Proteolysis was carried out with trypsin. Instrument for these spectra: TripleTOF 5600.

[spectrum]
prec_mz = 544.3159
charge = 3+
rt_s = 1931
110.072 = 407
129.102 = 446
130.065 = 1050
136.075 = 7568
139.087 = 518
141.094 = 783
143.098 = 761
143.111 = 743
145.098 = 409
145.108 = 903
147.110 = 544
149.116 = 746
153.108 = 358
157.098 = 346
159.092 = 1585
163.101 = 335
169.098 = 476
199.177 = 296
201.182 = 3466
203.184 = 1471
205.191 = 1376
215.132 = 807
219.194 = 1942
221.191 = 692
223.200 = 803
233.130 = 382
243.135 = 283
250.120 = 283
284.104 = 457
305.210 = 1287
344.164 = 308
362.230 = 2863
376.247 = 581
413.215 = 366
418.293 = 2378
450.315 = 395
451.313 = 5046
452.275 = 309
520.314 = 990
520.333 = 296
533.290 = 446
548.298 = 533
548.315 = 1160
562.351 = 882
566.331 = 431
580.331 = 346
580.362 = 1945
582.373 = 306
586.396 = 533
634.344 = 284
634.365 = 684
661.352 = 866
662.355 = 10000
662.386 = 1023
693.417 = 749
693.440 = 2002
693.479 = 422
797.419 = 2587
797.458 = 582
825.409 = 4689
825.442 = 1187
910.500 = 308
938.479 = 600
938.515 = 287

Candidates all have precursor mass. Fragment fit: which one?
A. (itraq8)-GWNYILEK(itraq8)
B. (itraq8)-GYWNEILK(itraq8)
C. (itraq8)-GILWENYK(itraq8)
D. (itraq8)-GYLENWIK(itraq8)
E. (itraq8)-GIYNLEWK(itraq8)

A

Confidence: near certain
Marked peaks:
451.313: y1
580.362: y2
693.440: y3
362.230: b1
548.315: b2
662.355: b3
825.409: b4
938.515: b5
562.351: y2-H2O
520.314: a2
634.365: a3
797.419: a4
910.500: a5
243.135: int. LE
136.075: immonium Y
159.092: immonium W
305.210: intact tag